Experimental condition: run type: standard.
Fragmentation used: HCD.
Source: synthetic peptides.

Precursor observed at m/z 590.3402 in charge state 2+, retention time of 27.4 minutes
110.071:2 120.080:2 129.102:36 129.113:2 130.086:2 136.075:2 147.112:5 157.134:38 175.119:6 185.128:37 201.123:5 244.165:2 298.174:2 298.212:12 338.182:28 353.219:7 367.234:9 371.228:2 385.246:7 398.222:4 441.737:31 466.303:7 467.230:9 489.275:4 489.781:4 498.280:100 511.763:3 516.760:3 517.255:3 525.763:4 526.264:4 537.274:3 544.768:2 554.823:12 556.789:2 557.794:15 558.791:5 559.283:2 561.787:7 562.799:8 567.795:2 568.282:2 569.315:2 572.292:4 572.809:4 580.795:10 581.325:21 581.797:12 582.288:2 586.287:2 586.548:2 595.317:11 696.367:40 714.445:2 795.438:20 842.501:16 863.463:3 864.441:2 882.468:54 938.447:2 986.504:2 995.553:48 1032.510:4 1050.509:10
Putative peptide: AILSVTKEYR
Match confidence: 0.99
Precursor mass error: -0.1 ppm; Backbone bonds with an ion: 9 of 9; Residues whose order the peaks leave open: none
Fragment annotation: 129.11 (imm. R); 136.08 (imm. Y); 157.13 (a_2); 175.12 (y_1); 185.13 (b_2); 201.12 (LS internal); 298.21 (b_3); 338.18 (y_2); 367.23 (b_4-18); 385.25 (b_4); 398.22 (y_6^2+); 441.74 (y_7^2+); 466.30 (b_5-18); 467.23 (y_3); 489.28 (y_8-18^2+); 489.78 (y_8-18^2+ iso1); 498.28 (y_8^2+); 554.82 (y_9^2+); 595.32 (y_4); 696.37 (y_5); 795.44 (y_6); 842.50 (b_8); 882.47 (y_7); 995.55 (y_8)